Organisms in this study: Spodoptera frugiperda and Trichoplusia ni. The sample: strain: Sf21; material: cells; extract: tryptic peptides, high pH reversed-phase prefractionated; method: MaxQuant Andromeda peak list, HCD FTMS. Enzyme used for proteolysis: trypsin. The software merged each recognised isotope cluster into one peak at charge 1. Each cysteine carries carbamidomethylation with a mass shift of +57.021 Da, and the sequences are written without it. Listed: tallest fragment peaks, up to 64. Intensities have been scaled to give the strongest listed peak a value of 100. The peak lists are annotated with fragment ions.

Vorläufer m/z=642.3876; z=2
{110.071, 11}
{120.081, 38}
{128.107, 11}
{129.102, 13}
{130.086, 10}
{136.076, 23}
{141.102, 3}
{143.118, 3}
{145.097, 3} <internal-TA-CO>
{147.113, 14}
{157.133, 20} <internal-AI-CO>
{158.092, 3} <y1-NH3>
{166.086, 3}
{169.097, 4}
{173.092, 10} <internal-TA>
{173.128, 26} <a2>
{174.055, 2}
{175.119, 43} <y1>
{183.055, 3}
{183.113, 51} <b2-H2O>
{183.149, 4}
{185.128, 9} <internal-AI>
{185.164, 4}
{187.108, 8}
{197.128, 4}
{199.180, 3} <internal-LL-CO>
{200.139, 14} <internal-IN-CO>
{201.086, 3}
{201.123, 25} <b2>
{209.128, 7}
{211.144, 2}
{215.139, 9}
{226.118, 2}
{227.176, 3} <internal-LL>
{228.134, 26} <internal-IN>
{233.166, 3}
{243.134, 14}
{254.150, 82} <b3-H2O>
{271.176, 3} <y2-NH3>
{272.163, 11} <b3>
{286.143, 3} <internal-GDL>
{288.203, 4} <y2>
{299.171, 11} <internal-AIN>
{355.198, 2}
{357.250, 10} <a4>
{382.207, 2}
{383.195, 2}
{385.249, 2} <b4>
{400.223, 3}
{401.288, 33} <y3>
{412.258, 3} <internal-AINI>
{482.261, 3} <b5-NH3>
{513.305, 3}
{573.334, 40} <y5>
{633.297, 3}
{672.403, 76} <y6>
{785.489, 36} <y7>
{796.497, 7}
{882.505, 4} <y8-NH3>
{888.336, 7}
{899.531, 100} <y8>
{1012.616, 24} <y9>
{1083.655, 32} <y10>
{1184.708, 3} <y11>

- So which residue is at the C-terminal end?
  R, that is, arginine.

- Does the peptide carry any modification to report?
  No reportable modification.

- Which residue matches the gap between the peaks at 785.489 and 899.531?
  The interval measures 114.042 and matches asparagine (N), residue mass 114.043.

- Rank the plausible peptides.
  VTAINIVGDLLR
Assignment confidence: very high
Not ruled out: none

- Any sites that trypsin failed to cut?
  The peptide contains none.

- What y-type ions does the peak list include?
  y1, y2, y3, y5, y6, y7, y8, y9, y10 and y11.

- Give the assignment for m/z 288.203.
  At m/z 288.203 the ion is y2, which denotes the last 2 residues (LR), charge 1+.